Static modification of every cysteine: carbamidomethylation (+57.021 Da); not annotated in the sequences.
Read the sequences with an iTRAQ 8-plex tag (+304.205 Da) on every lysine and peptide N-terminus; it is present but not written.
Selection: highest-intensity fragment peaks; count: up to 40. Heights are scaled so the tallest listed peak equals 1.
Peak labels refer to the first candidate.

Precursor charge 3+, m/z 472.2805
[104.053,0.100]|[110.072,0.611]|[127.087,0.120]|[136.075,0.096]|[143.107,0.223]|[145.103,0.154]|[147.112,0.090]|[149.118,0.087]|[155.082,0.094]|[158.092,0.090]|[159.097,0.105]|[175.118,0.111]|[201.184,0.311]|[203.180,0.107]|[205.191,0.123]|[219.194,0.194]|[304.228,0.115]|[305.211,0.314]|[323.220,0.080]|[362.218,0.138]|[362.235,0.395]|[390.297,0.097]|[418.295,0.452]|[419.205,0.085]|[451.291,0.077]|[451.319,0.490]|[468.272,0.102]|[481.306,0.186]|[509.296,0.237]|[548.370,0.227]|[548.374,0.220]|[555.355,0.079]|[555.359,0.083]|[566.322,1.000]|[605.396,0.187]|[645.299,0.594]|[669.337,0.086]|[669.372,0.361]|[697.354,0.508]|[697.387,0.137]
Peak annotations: 104.05 -> M immonium; 305.21 -> cleaved tag; 362.24 -> b1; 451.32 -> y1; 481.31 -> a2; 509.30 -> b2; 548.37 -> y2; 566.32 -> b3; 605.40 -> y3; 669.37 -> a4; 697.35 -> b4
Best match: GFGMIGPK
Assignment confidence: 99%
Calculated monoisotopic mass: 1413.8264 Da; Explained intensity: 45%; Bonds covered: 7 of 7; Protein match: Transmembrane protein 214 (TMEM214, A0ABI7XFY8); Organism: Felis catus; Order not fixed by the main ion series: none

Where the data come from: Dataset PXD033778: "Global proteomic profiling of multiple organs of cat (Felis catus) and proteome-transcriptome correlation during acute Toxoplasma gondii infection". Organism of origin: Felis catus. Recorded for this sample: time: 7 days post-infection. Enzyme used for proteolysis: trypsin. Spectrometer: TripleTOF 5600.